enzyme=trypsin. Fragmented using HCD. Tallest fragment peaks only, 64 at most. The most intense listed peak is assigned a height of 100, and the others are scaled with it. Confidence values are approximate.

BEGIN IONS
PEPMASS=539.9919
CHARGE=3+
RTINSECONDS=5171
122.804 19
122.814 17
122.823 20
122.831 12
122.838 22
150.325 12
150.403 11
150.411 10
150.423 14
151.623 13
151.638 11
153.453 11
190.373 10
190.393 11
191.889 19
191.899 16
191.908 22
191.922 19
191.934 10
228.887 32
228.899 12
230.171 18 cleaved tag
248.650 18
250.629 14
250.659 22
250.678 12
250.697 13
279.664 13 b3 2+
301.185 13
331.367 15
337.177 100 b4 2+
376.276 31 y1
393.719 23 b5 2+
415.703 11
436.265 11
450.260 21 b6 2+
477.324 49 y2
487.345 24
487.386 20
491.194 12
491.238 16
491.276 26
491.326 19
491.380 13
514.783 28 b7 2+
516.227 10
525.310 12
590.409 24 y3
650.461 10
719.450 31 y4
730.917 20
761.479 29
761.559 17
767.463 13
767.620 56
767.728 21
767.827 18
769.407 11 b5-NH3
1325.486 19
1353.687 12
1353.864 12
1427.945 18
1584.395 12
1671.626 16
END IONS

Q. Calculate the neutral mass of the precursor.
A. It comes to 1616.954 Da, via (m/z − 1.00728) × 3.

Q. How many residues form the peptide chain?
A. 10 residues.

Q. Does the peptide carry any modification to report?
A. Yes, modified as follows: a TMT 6/10/11-plex tag on the N-terminus and a TMT 6/10/11-plex tag on K10.

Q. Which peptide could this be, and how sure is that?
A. (tmt)-RGDDIIELTK(tmt)
Reliability: confident, 99%
Other candidates: -

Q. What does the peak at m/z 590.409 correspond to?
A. At m/z 590.409 the ion is y3, which denotes the last 3 residues (LTK), charge 1+.

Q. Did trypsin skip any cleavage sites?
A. n = 1; after R1.